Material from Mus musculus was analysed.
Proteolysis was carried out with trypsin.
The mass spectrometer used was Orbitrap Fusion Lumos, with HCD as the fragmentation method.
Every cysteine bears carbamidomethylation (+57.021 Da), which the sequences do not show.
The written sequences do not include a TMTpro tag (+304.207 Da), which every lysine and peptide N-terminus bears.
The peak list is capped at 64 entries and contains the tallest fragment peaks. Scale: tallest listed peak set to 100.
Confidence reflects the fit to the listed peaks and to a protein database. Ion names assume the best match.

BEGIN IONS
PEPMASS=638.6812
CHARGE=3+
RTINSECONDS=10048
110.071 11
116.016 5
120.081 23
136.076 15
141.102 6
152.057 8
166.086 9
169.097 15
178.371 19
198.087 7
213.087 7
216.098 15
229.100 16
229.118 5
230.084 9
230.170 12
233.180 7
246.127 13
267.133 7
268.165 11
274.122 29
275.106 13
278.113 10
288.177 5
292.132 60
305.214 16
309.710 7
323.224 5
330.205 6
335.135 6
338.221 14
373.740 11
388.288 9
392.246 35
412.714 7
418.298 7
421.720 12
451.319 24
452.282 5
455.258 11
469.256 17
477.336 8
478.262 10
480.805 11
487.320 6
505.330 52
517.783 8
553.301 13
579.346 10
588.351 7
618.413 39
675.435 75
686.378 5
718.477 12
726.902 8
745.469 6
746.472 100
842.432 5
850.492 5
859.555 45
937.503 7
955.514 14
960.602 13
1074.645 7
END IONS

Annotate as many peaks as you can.
- y2+ +CL, 292.132
- b1+ +S, 392.246
- b2+ +I, 505.330
- b3+ +I, 618.413
- b4+ +G, 675.435
- b5+ +A, 746.472
- b6+ +I, 859.555
- b7+ +T, 960.602
- b8+ +N, 1074.645
- y2-H2O+, 274.122
- b2-H2O+, 487.320
- a2+, 477.336
- a5+, 718.477
- int(TN-H2O), 198.087
- int(TN), 216.098
- int(NY), 278.113
- int(NYG), 335.135
- Y immonium, 136.076
- tag ion, 305.214

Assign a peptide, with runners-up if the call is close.
SIIGAITNTNYGICL (firm)